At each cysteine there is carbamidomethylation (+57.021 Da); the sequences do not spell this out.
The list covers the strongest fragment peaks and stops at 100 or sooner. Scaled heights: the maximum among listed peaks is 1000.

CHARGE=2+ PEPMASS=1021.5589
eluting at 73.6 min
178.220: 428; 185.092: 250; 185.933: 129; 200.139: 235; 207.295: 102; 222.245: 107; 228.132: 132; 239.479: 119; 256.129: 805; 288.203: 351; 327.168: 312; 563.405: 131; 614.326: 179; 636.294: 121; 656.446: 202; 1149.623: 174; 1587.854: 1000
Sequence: (ac)-AAAAKPNNLSLVVHGPGDLR (90%)
Precursor mass error: -1.8 ppm; Share of listed intensity explained: 68%; Bonds covered: 6 of 19; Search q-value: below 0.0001; From protein: Sorbitol dehydrogenase (SORD, Q00796); Position in protein: 2-21; Species: Homo sapiens; Observed mass: 2041.103 Da; Residues the ladder does not order: A1-A2, P6-H14, G15-D18, L19-R20
Fragment ions: 1587.854: y15; 256.129: b3; 288.203: y2; 327.168: b4; 185.092: b2; 200.139: AK internal; 614.326: y6; 228.132: a3

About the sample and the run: Sample organism: Homo sapiens. Experimental condition: material: retinal pigment epithelium, organelle-enriched fraction; clinical group: no AMD (Minnesota Grading System stage 1). Proteins were subjected to digestion with trypsin. Acquisition instrument: Orbitrap Fusion Lumos.